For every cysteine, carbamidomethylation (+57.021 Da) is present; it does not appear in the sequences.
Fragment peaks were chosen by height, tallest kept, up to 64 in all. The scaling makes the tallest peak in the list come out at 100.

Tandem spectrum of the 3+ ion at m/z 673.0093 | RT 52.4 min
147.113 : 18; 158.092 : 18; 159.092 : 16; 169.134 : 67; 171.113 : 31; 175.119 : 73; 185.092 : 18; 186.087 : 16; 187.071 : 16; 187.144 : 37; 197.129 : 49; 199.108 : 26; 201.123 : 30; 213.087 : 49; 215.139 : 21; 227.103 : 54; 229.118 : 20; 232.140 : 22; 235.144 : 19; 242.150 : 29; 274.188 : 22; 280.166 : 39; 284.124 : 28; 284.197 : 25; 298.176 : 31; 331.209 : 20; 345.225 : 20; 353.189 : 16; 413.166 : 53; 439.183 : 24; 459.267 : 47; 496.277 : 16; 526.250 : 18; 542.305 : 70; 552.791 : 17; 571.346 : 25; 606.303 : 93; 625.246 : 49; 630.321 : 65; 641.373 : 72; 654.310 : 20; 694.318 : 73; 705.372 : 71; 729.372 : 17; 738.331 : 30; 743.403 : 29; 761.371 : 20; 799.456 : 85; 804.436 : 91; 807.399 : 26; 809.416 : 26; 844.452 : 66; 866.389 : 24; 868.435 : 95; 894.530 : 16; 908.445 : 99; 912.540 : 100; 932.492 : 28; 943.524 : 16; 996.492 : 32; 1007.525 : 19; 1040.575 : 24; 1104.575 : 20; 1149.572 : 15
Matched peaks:
mz,ion
158.092,y1-NH3
171.113,b2
175.119,y1
274.188,y2
284.124,int(PEG)
284.197,b3
345.225,y3
353.189,y6 2+
413.166,int(PEGE)
439.183,int(PDPE)
459.267,y4
496.277,b5
526.250,int(PEGEL)
542.305,y5-CH4SO
606.303,y5
625.246,int(PDPEGE)
641.373,y6-CH4SO
654.310,int(PEGELQ)
705.372,y6
729.372,y13-CH4SO 2+
761.371,y13 2+
804.436,y7-CH4SO
868.435,y7
908.445,b9
932.492,y8-CH4SO
996.492,y8
1149.572,b11
Call: IGIPDPEGELQYVM[Oxidation]NAVR (99%)
Modified residues: oxidation on M14; Formula: C88H141N23O29S; Calculated monoisotopic mass: 2015.9986 Da; Mass error: +3.7 ppm; Share of listed intensity explained: 48%; Bond coverage: 12 of 17; Protein match: Uroporphyrinogen decarboxylase (hemE, B6ENB7); Observed mass: 2016.006 Da
Further peaks fit a co-eluting peptide: KLDTILDIPVTISM[Oxidation]EVGR (3+), giving y2 232.140, y3 331.209, b5 571.346, y6 694.318, b7 799.456, y7 807.399, b8 912.540, y9 1007.525, y10 1104.575

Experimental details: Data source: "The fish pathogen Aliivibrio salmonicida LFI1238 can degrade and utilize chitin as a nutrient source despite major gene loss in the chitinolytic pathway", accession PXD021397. Sample organism: Aliivibrio salmonicida LFI1238. Sample conditions: strain: LFI1238; medium: minimal medium with 1% beta-chitin as sole carbon source; time: mid-exponential phase. Protein digestion was performed with trypsin. The measurements used Q Exactive as the mass spectrometer and HCD for fragmentation.